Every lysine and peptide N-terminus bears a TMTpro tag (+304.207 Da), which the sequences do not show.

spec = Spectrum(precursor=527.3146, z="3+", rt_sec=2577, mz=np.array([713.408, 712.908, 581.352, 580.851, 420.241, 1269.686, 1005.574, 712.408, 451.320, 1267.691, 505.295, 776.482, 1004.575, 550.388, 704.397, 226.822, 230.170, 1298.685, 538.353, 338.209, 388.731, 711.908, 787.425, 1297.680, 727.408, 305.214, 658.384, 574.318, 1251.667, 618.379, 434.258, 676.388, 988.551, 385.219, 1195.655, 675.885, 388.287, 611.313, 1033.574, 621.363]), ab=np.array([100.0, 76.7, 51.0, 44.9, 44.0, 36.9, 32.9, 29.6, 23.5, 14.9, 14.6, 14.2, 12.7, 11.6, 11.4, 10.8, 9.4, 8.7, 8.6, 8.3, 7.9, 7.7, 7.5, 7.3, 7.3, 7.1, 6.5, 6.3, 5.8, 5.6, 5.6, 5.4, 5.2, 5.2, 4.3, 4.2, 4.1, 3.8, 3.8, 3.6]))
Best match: DVRQ(+0.98)PEVK
Probability correct: 99%
PTMs: deamidation on Q4
Calculated mass: 1578.9227 Da
Share of listed intensity explained: 33%
Bond coverage: 5 of 7
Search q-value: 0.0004
Neutral mass: 1578.922 Da
Fragment assignments: 305.214 (intact tag) | 338.209 (b3++) | 385.219 (int. VRQ(+0.98)) | 420.241 (b1+) | 451.320 (y1+) | 550.388 (y2+) | 580.851 (y7++) | 581.352 (y7++ 13C) | 658.384 (b3-NH3+) | 776.482 (y4+) | 787.425 (b4-NH3+)

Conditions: Digested with trypsin. Analysis was carried out on Orbitrap Fusion Lumos.